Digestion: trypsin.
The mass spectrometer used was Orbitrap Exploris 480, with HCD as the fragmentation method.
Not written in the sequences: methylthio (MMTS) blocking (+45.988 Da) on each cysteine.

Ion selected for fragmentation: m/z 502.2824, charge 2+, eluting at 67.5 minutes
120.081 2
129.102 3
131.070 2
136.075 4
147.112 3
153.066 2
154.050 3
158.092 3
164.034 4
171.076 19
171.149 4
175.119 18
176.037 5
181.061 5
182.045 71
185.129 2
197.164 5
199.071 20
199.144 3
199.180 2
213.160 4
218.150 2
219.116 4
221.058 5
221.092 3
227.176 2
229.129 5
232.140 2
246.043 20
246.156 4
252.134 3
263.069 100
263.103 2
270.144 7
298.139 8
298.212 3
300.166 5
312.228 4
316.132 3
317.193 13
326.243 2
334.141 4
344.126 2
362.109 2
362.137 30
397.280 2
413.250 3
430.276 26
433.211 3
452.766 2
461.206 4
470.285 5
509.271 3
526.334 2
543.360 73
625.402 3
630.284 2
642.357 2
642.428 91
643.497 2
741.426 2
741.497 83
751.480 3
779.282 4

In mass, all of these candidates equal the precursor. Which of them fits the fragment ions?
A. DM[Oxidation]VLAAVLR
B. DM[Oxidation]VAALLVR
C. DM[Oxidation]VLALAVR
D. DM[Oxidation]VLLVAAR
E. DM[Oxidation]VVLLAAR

Choose E, DM[Oxidation]VVLLAAR.

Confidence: high, 99%
Peak assignments: 158.092 [y1-NH3]; 171.149 [internal VV-CO]; 175.119 [y1]; 185.129 [internal LA]; 199.071 [b2-CH4SO]; 199.144 [internal VV]; 199.180 [internal LL-CO]; 213.160 [internal VL]; 227.176 [internal LL]; 229.129 [y2-NH3]; 246.156 [y2]; 263.069 [b2]; 298.139 [b3-CH4SO]; 298.212 [internal LLA]; 300.166 [y3-NH3]; 312.228 [internal VVL]; 317.193 [y3]; 326.243 [internal VLL]; 334.141 [a3]; 344.126 [b3-H2O]; 362.137 [b3]; 397.280 [internal VLLA]; 413.250 [y4-NH3]; 430.276 [y4]; 433.211 [a4]; 461.206 [b4]; 470.285 [p-CH4SO 2+]; 526.334 [y5-NH3]; 543.360 [y5]; 625.402 [y6-NH3]; 642.428 [y6]; 741.497 [y7]